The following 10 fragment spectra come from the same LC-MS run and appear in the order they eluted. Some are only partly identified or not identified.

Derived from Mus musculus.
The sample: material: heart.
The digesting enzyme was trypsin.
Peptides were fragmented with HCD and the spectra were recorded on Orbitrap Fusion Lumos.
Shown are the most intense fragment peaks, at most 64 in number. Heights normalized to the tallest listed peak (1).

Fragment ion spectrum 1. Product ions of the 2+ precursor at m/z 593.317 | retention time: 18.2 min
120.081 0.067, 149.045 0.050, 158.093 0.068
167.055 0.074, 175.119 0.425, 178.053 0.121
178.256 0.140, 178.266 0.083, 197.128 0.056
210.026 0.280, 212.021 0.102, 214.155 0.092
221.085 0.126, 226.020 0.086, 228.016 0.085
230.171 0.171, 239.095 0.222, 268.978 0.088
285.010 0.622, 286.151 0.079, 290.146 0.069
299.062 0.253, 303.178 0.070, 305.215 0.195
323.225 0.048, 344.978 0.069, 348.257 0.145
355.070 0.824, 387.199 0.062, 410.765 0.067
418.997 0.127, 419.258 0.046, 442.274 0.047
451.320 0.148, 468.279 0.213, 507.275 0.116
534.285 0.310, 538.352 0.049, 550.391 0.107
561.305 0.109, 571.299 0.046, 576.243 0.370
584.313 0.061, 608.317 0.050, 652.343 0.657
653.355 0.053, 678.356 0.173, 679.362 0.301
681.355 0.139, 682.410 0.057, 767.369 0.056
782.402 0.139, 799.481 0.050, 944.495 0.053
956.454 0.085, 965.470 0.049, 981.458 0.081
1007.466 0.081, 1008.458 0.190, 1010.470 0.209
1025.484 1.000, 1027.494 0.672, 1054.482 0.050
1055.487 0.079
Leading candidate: (+304.21)-NDFTTQR (prob. 99%)
PTMs: a TMTpro tag on the N-terminus
Chemical formula: C44[13C]7H81N13[15N]2O17
Calculated monoisotopic mass: 1184.6110 Da
Intensity explained: 22%
Backbone bonds with an ion: 6 of 6
Specificity: one end was not made by the enzyme
Marked peaks: 652.34 (y5); 175.12 (y1); 534.29 (b2); 305.22 (cleaved tag); 782.40 (b4); 681.36 (b3); 286.15 (y2-NH3); 303.18 (y2); 158.09 (y1-NH3); 120.08 (Imm-F); 387.20 (y3-NH3); 584.31 (precursor-H2O++); 767.37 (y6); 653.36 (a3); 419.26 (b1)

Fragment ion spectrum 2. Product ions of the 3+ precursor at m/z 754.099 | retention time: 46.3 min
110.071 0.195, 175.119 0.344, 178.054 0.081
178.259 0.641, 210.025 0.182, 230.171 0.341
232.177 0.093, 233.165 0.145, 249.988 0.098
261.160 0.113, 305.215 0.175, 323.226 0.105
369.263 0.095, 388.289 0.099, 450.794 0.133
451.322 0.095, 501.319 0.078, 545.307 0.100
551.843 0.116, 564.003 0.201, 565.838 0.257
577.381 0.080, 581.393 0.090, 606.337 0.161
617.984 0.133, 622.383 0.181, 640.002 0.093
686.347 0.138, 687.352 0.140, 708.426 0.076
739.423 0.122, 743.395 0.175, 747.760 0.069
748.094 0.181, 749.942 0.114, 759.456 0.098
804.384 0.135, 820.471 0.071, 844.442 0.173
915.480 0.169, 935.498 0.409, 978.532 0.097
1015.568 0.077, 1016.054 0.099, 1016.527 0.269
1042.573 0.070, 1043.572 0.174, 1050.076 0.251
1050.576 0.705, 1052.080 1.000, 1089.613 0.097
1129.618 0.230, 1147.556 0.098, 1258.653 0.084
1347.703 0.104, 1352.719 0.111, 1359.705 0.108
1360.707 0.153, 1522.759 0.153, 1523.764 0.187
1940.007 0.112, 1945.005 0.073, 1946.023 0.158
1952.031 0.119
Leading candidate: (+304.21)-K(+304.21)YTEITATHFQGVR with an M+1 precursor (prob. 99%)
PTMs: a TMTpro tag on the N-terminus and a TMTpro tag on K1
Chemical formula: C90[13C]14H165N23[15N]4O28
Calculated monoisotopic mass: 2258.2668 Da
Intensity explained: 34%
Backbone bonds with an ion: 10 of 13
Marked peaks: 175.12 (y1); 1016.53 (y9); 565.84 (b4++); 1129.62 (y10); 110.07 (Imm-H); 1523.76 (y13 iso1); 748.09 (precursor-NH3+++); 622.38 (b5++); 305.22 (cleaved tag); 743.40 (y6); 844.44 (y7); 915.48 (y8); 606.34 (y5); 1360.71 (y12 iso1); 1522.76 (y13); 450.79 (b2++); 749.94 (b8-H2O++); 1359.71 (y12); 369.26 (b1++); 1258.65 (y11); 501.32 (b3++); 708.43 (b7++); 747.76 (precursor-H2O+++)

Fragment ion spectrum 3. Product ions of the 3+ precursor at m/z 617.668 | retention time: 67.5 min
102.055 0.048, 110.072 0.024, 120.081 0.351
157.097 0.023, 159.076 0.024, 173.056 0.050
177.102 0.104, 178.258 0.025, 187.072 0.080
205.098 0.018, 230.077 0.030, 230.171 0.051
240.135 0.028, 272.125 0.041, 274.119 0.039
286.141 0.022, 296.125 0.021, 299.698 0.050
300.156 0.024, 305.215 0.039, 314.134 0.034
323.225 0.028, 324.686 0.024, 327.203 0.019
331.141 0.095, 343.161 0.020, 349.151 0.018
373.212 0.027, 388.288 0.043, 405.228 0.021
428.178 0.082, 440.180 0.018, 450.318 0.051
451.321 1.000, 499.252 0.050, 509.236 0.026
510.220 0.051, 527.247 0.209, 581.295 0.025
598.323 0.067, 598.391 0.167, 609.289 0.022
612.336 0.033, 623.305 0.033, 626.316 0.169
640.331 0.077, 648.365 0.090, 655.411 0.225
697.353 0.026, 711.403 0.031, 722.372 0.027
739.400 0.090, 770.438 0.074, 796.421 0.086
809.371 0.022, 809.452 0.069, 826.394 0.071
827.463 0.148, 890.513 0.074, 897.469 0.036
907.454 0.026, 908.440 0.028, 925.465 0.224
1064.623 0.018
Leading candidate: VPSENVLGEVGDGFK(+304.21) (prob. 99%)
PTMs: a TMTpro tag on K15
Chemical formula: C76[13C]7H132N18[15N]2O27
Calculated monoisotopic mass: 1849.9746 Da
Intensity explained: 82%
Backbone bonds with an ion: 10 of 14
Marked peaks: 451.32 (y1); 120.08 (Imm-F); 655.41 (y3); 925.47 (b9); 527.25 (b5); 626.32 (b6); 598.39 (y2); 827.46 (y5); 177.10 (int. GF-CO); 739.40 (b7); 796.42 (b8); 428.18 (int. PSEN); 187.07 (int. GE); 640.33 (int. PSENVL); 770.44 (y4); 809.45 (y5-H2O); 598.32 (a6); 510.22 (b5-NH3); 499.25 (a5); 173.06 (int. GD); 299.70 (y2++); 102.06 (Imm-E); 272.13 (int. VGD); 305.22 (cleaved tag); 897.47 (a9); 314.13 (int. PSE); 711.40 (a7); 230.08 (int. GDG); 908.44 (b9-NH3); 722.37 (b7-NH3); 509.24 (b5-H2O); 907.45 (b9-H2O); 300.16 (int. LGE); 159.08 (int. GE-CO); 157.10 (int. VG); 609.29 (b6-NH3); 286.14 (int. GEV); 296.13 (int. PSE-H2O); 405.23 (y5-H2O++); 343.16 (int. ENV); 327.20 (int. NVL); 205.10 (int. GF)

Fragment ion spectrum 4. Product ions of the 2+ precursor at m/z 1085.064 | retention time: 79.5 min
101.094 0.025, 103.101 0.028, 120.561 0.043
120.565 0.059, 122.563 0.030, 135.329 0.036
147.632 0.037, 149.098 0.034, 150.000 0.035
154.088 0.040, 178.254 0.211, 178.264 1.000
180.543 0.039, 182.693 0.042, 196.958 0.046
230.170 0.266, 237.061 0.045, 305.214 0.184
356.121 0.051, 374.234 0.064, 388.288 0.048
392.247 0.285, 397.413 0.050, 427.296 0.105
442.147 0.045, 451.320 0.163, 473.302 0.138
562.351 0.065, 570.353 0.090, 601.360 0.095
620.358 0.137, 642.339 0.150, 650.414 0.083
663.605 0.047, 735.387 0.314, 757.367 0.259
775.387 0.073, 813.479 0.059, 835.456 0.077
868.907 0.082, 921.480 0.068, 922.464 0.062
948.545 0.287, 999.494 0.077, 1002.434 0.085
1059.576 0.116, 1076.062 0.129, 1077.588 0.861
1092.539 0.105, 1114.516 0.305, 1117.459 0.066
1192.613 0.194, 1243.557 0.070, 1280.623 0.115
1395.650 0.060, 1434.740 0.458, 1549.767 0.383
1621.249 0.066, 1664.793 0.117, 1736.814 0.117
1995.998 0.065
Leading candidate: (+304.21)-SIDDLEDELYAQK(+304.21) with a sodium ion in place of a proton (+21.982 Da); the site is not settled (prob. 90%)
Marked peaks: 1077.59 (y6); 1434.74 (y9); 1549.77 (y10); 735.39 (b4); 392.25 (b1); 1192.61 (y7); 305.21 (cleaved tag); 451.32 (y1); 620.36 (b3); 1076.06 (precursor-H2O++); 1664.79 (y11); 1059.58 (y6-H2O); 1092.54 (b7); 650.41 (y3); 775.39 (y10++); 1243.56 (b8); 562.35 (y2-NH3); 813.48 (y4)

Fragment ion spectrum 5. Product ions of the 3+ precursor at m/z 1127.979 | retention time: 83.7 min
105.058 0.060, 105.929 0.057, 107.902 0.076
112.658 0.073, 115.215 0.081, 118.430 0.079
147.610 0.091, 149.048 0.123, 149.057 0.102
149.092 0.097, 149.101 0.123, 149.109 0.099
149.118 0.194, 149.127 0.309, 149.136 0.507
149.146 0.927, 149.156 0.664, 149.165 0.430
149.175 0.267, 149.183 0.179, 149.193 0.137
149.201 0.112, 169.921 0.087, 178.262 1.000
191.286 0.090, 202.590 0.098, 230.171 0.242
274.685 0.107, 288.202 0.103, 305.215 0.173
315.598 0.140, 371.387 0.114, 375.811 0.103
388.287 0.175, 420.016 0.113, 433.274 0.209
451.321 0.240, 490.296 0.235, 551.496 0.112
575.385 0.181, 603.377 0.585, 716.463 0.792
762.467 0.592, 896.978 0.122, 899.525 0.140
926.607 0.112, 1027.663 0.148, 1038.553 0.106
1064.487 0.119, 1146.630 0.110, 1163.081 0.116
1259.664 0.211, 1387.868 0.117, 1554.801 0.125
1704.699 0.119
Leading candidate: (+304.21)-QGLLPLTFADPSDYNK(+304.21)IHPVDK(+304.21) with an M+1 precursor (prob. 90%)
PTMs: a TMTpro tag on the N-terminus, a TMTpro tag on K16 and a TMTpro tag on K22
Chemical formula: C137[13C]21H249N31[15N]6O43
Calculated monoisotopic mass: 3379.8962 Da
Intensity explained: 29%
Backbone bonds with an ion: 9 of 21
Marked peaks: 716.46 (b4); 762.47 (y4); 603.38 (b3); 451.32 (y1); 490.30 (b2); 433.27 (b1); 575.39 (a3); 305.22 (cleaved tag); 1027.66 (b7); 899.53 (y5); 926.61 (b6)

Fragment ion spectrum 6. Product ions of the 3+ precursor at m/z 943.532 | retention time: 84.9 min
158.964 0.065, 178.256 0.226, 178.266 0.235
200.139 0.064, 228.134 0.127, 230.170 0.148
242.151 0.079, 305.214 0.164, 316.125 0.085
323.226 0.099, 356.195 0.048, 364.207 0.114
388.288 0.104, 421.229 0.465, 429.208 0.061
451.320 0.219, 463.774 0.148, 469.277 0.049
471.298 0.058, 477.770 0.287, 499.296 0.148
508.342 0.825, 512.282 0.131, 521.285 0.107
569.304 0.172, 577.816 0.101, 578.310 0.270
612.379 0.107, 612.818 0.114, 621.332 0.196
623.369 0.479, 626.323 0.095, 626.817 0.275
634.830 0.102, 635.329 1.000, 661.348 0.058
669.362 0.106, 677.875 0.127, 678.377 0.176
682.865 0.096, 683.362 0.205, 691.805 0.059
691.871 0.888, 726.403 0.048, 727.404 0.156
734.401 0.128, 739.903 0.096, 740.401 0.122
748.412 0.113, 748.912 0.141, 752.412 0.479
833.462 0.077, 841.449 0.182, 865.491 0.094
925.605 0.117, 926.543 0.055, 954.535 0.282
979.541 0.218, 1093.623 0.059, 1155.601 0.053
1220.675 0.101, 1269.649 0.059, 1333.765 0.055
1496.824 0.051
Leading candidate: (+304.21)-GHLDNISNNLLIGAINIEN(+0.98)GK(+304.21) (prob. 99%)
PTMs: a TMTpro tag on the N-terminus, deamidation on N19 and a TMTpro tag on K21
Chemical formula: C111[13C]14H208N30[15N]4O39
Calculated monoisotopic mass: 2827.5689 Da
Intensity explained: 79%
Backbone bonds with an ion: 18 of 20
Marked peaks: 635.33 (b9++); 691.87 (b10++); 508.34 (y2); 752.41 (y4); 623.37 (y3); 421.23 (b5++); 477.77 (b6++); 954.54 (b6); 626.82 (b9-NH3++); 578.31 (b8++); 451.32 (y1); 979.54 (y6); 683.36 (b10-NH3++); 841.45 (b5); 569.30 (b8-H2O++); 305.21 (cleaved tag); 727.40 (b4); 499.30 (b2); 748.91 (b11++ iso1); 512.28 (b7-H2O++); 734.40 (y4-H2O); 228.13 (int. NI); 740.40 (b11-NH3++ iso1); 364.21 (b4++); 748.41 (b11++); 521.29 (b7++); 612.38 (b3); 1220.68 (y9); 739.90 (b11-NH3++); 682.87 (b10-H2O++); 626.32 (b9-H2O++); 865.49 (y5); 316.13 (int. SNN); 242.15 (int. IGA); 833.46 (b13++); 200.14 (int. NI-CO); 429.21 (int. NISN); 1269.65 (b9); 471.30 (a2); 926.54 (a6); 1333.77 (y10); 1155.60 (b8); 356.20 (int. GAIN)

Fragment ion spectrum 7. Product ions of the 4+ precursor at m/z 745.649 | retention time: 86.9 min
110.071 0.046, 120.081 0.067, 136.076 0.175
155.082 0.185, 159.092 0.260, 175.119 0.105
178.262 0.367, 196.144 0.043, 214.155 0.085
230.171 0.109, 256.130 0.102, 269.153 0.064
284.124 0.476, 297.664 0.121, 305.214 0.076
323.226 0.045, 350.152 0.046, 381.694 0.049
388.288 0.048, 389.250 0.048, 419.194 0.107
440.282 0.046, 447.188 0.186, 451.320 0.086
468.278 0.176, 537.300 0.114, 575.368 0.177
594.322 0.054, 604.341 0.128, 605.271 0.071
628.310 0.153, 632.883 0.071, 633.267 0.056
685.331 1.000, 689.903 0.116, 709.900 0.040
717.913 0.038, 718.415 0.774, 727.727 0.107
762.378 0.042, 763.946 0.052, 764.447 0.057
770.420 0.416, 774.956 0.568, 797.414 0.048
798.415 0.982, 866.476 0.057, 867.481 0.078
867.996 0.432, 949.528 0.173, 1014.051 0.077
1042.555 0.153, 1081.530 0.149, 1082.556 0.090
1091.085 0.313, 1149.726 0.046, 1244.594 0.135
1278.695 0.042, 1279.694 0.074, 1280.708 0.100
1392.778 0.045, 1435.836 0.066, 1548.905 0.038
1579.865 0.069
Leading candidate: (+304.21)-YC(+57.02)GLPGEYWLGNDK(+304.21)ISQLTR with an M+1 precursor (prob. 99%)
PTMs: a TMTpro tag on the N-terminus, carbamidomethylation on C2 and a TMTpro tag on K14
Chemical formula: C122[13C]14H210N30[15N]4O38S
Calculated monoisotopic mass: 2977.5617 Da
Intensity explained: 76%
Backbone bonds with an ion: 16 of 19
Marked peaks: 685.33 (b3); 798.42 (b4); 718.42 (y10++); 774.96 (y11++); 284.12 (int. PGE); 868.00 (y12++); 770.42 (a4); 1091.09 (y16++); 159.09 (Imm-W); 447.19 (int. PGEY); 155.08 (int. PG); 575.37 (y7++); 468.28 (b1); 136.08 (Imm-Y); 949.53 (y13++); 628.31 (b2); 1042.56 (y15++); 1081.53 (b7); 1244.59 (b8); 604.34 (y5); 689.90 (y9++); 727.73 (y16+++); 175.12 (y1); 1014.05 (y14++); 305.21 (cleaved tag); 632.88 (y8++); 633.27 (int. PGEYW); 389.25 (y3); 1149.73 (y7); 440.28 (a1); 350.15 (int. YW); 709.90 (y10-NH3++); 1548.91 (y11)

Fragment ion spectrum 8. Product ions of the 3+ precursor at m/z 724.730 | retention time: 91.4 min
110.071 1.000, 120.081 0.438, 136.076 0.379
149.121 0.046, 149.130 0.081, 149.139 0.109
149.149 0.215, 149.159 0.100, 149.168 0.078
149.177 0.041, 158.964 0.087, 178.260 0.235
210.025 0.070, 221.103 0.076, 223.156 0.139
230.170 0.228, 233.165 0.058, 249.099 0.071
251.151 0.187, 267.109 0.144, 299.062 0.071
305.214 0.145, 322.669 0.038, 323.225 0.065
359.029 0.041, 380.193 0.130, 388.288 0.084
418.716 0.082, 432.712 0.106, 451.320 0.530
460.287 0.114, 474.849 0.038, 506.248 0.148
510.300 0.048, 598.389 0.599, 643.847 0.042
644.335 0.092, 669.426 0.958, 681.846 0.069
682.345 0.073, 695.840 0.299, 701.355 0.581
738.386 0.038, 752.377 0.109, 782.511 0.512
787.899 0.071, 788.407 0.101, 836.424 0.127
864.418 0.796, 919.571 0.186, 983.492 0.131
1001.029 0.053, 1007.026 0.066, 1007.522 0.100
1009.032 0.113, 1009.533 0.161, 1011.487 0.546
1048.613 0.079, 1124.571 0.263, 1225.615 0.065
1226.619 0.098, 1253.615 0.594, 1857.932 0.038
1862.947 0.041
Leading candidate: (+304.21)-NN(-17.03)GAGYFLEHLAFK(+304.21) (prob. 35%); or (+304.21)-N(-17.03)NGAGYFLEHLAFK(+304.21) (prob. 35%)
The doubt is over which residue is modified.
Marked peaks for the leading candidate: 110.07 (Imm-H); 669.43 (y3); 864.42 (b6); 598.39 (y2); 1253.62 (b9); 701.36 (b5); 1011.49 (b7); 451.32 (y1); 782.51 (y4); 120.08 (Imm-F); 136.08 (Imm-Y); 695.84 (b10++); 1124.57 (b8); 251.15 (int. HL); 919.57 (y5); 305.21 (cleaved tag); 267.11 (int. EH); 223.16 (int. HL-CO); 983.49 (a7); 380.19 (int. LEH); 836.42 (a6); 460.29 (y5++); 752.38 (b11++); 788.41 (b12++ iso1); 1226.62 (a9 iso1); 644.34 (b4); 1048.61 (y6); 249.10 (int. EH-H2O); 787.90 (b12++); 1225.62 (a9)

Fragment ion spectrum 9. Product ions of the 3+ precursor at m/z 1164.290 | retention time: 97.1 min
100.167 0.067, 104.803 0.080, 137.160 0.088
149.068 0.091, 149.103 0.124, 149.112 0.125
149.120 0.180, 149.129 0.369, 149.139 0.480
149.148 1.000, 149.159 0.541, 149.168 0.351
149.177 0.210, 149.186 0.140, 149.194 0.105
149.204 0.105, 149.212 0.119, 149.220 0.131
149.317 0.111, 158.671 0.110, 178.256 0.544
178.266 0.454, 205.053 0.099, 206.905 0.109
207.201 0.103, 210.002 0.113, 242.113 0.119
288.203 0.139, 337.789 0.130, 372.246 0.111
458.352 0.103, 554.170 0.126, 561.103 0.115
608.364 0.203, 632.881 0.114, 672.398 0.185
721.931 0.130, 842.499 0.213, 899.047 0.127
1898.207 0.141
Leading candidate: (+304.21)-LSYK(+304.21)DQVLQLVYENGSPC(+57.02)PSLSDLR with an M+1 precursor (prob. 45%); or (+304.21)-LSYK(+304.21)DQVLQLVYEN(+0.98)GSPC(+57.02)PSLSDLR (prob. 40%)
Either deamidation, or the instrument picked a heavier isotope.
Marked peaks for the leading candidate: 842.50 (b9++); 608.36 (b5++); 672.40 (b6++); 288.20 (y2); 721.93 (b7++); 899.05 (b10++)

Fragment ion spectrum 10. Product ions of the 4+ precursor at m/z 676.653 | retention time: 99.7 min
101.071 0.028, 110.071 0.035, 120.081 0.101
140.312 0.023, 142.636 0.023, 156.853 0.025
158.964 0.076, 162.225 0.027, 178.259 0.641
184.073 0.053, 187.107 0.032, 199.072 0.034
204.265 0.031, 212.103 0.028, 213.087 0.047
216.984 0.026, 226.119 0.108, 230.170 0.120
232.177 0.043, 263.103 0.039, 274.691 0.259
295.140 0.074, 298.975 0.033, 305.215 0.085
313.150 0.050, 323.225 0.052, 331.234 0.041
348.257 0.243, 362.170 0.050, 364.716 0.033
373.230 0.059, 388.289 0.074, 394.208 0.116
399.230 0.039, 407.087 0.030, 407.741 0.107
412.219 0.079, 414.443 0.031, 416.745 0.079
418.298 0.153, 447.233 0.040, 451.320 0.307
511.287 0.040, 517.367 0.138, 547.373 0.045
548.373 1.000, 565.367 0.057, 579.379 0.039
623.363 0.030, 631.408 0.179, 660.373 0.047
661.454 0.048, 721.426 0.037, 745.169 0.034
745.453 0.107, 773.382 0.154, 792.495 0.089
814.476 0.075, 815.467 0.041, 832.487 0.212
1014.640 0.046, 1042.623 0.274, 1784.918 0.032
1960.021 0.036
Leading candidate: (+304.21)-LVNNSPLPQSVVFDVQIPK(+304.21) with an M+1 precursor (prob. 98%)
PTMs: a TMTpro tag on the N-terminus and a TMTpro tag on K19
Chemical formula: C112[13C]14H206N26[15N]4O34
Calculated monoisotopic mass: 2701.5664 Da
Intensity explained: 56%
Backbone bonds with an ion: 9 of 18
Marked peaks: 548.37 (y2); 451.32 (y1); 1042.62 (b7); 274.69 (y2++); 832.49 (b5); 631.41 (b3); 418.30 (b1); 517.37 (b2); 226.12 (int. PQ); 745.45 (b4); 120.08 (Imm-F); 305.22 (cleaved tag); 412.22 (int. NSPL); 814.48 (b5-H2O); 295.14 (int. PQS-H2O); 362.17 (int. VFD); 313.15 (int. PQS); 661.45 (y3); 331.23 (y3++); 815.47 (b5-NH3); 511.29 (int. PQSVV); 263.10 (int. FD); 187.11 (int. SV); 101.07 (Imm-Q)